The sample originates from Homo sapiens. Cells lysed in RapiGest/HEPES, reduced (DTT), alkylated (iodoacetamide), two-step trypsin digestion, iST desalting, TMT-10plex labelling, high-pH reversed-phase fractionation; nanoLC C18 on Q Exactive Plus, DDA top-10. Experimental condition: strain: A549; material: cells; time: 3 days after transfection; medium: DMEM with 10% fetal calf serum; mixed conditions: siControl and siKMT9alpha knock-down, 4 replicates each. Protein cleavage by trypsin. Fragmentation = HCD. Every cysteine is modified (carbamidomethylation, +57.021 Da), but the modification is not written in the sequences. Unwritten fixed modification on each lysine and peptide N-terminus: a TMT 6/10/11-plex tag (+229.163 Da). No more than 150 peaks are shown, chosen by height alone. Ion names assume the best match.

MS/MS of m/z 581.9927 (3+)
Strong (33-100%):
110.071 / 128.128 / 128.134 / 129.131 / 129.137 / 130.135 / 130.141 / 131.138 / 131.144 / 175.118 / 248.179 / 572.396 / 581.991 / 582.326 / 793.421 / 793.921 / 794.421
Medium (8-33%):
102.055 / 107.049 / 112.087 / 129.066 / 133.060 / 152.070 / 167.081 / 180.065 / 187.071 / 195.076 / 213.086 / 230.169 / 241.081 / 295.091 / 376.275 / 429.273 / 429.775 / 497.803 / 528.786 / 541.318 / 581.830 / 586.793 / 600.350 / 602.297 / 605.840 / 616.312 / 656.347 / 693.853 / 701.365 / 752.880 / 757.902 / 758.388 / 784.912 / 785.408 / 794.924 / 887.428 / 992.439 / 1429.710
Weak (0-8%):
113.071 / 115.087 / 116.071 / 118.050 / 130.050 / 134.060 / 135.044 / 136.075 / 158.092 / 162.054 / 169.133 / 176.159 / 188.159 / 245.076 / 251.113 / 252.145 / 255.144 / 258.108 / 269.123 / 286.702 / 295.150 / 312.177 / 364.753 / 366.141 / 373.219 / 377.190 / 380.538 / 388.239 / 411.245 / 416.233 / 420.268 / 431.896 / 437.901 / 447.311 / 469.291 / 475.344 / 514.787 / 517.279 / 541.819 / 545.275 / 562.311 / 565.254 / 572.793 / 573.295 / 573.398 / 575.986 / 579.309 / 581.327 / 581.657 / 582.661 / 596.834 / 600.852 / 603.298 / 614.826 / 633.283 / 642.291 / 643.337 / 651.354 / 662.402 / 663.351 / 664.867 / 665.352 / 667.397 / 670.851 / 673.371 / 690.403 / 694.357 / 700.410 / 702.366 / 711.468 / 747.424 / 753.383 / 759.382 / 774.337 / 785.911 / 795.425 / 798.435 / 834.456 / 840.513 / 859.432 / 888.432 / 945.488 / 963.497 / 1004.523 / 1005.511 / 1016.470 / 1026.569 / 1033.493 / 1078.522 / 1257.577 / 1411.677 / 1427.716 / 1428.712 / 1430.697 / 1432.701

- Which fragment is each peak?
  376.28 y1, 475.34 y2, 572.40 y3, 286.70 y3++, 364.75 y4++, 429.27 y5++, 600.35 y9++, 664.87 y10++, 416.23 b2, 545.28 b3, 602.30 b4, 701.37 b5, 758.39 b6, 887.43 b7, 1016.47 b8, 586.79 b9++, 711.47 y4-NH3, 840.51 y5-NH3, 420.27 y5-H2O++, 1026.57 y7-NH3, 388.24 a2, 517.28 a3, 673.37 a5, 859.43 a7, 575.99 parent-H2O+++, 581.99 parent+++, 102.06 imm(E), 112.09 imm(R-NH3), 230.17 tag ion, 128.13 tag reporter, 128.13 tag reporter, 129.13 tag reporter, 129.14 tag reporter, 130.14 tag reporter, 130.14 tag reporter, 131.14 tag reporter, 131.14 tag reporter, 429.78 y5++ isotope, 573.40 y3 isotope, 582.33 parent+++ isotope, 582.66 parent+++ 2nd isotope, 600.85 y9++ isotope, 603.30 b4 isotope, 702.37 b5 isotope, 888.43 b7 isotope

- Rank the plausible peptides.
  GEEGVGEERPVK
Confidence: 0.99

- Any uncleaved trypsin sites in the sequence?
  No missed sites.